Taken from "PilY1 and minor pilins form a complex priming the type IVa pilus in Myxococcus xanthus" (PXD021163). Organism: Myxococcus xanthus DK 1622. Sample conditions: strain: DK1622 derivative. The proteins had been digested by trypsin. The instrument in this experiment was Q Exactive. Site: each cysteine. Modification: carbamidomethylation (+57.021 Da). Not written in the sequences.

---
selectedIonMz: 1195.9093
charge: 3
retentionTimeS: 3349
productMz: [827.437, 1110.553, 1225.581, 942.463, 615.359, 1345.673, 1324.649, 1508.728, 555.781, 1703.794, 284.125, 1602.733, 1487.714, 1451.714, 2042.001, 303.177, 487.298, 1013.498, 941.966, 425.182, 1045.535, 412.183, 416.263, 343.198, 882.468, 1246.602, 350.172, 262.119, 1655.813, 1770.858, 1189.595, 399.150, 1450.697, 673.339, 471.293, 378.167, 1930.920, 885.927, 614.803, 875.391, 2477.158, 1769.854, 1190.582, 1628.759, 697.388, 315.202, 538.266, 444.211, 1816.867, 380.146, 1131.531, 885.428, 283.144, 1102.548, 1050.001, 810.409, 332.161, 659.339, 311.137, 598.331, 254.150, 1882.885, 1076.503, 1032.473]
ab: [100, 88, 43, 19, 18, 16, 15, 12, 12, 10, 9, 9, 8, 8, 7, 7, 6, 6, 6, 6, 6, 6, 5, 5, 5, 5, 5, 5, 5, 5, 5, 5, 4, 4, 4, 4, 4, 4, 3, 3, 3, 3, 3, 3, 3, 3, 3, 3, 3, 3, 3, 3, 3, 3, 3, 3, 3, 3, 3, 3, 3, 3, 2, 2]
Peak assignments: b_3-H2O at 254.150, int. FN at 262.119, int. YF-CO at 283.144, int. PEG at 284.125, y_2 at 303.177, int. YF at 311.137, a_4 at 315.202, b_4 at 343.198, int. DYV at 378.167, int. TDY at 380.146, int. DPAD at 399.150, int. PDQA at 412.183, y_3 at 416.263, int. YFN at 425.182, int. NLTD at 444.211, b_5 at 471.293, y_4 at 487.298, int. YFNL at 538.266, y_10^2+ at 555.781, y_5-NH3 at 598.331, b_14-H2O^2+ at 614.803, y_5 at 615.359, b_15^2+ at 673.339, b_7 at 697.388, y_7-NH3 at 810.409, y_7 at 827.437, b_10 at 882.468, b_18^2+ at 885.428, b_18^2+ 13C at 885.927, b_19^2+ at 941.966, y_8 at 942.463, y_9 at 1013.498, b_11 at 1045.535, b_21^2+ at 1050.001, b_12 at 1102.548, y_10 at 1110.553, b_22^2+ at 1131.531, b_13 at 1189.595, y_11 at 1225.581, b_14 at 1246.602, y_12 at 1324.649, b_15 at 1345.673, y_13 at 1487.714, b_16 at 1508.728, y_14 at 1602.733, b_17 at 1655.813, y_15 at 1703.794, b_18 at 1769.854, b_18 13C at 1770.858, y_16 at 1816.867, y_17 at 1930.920
Call: LTGAKPEGGAYGSGVYFNLTDYVDPADPDQALQR
Probability: 0.99
Modifications: none | Formula: C159H237N41O54 | Monoisotopic mass: 3584.7060 Da | Share of listed intensity explained: 91% | Bonds covered: 25 of 33 | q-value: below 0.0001 | Source protein: Uncharacterized protein (MXAN_2462, Q1D9J1)